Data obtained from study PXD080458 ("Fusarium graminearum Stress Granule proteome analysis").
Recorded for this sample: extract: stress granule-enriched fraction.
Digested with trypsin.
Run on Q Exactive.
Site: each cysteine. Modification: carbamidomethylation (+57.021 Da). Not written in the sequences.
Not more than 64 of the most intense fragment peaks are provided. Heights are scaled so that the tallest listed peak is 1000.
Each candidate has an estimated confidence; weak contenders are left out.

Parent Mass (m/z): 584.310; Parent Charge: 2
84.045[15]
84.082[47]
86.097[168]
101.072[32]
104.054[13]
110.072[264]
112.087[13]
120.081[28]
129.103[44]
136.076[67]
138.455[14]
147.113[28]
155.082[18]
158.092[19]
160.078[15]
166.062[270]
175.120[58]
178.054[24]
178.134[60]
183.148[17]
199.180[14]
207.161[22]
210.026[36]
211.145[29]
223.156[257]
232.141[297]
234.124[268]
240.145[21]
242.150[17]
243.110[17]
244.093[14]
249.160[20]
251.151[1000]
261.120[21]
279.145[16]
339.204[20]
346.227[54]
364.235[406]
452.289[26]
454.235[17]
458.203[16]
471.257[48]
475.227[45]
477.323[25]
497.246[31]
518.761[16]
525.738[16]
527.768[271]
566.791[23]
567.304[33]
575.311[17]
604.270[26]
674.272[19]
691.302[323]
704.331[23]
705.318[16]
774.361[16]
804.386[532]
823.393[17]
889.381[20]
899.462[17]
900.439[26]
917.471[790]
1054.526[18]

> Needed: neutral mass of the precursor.
Computed: 1166.605 Da. Method: (m/z − 1.00728) × 2.

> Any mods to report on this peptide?
No, none.

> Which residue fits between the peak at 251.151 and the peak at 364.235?
Peak-to-peak difference 113.084; matches leucine or isoleucine (L/I), residue mass 113.084.

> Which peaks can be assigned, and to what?
175.120 (y1 +R), 232.141 (y2 +G), 475.227 (y4 +QD), 604.270 (y5 +E), 691.302 (y6 +S), 804.386 (y7 +I), 917.471 (y8 +L), 1054.526 (y9 +H), 527.768 (y9^2), 251.151 (b2 +LH), 364.235 (b3 +L), 477.323 (b4 +I), 158.092 (y1-NH3), 458.203 (y4-NH3), 674.272 (y6-NH3), 899.462 (y8-H2O), 900.439 (y8-NH3), 518.761 (y9-H2O^2), 346.227 (b3-H2O), 223.156 (a2), 575.311 (parent-H2O^2), 244.093 (int. QD), 84.045 (imm. E-H2O), 86.097 (imm. L/I), 101.072 (imm. Q), 110.072 (imm. H), 112.087 (imm. R-NH3)

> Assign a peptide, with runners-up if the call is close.
LHLISEQDGR [high, 99%]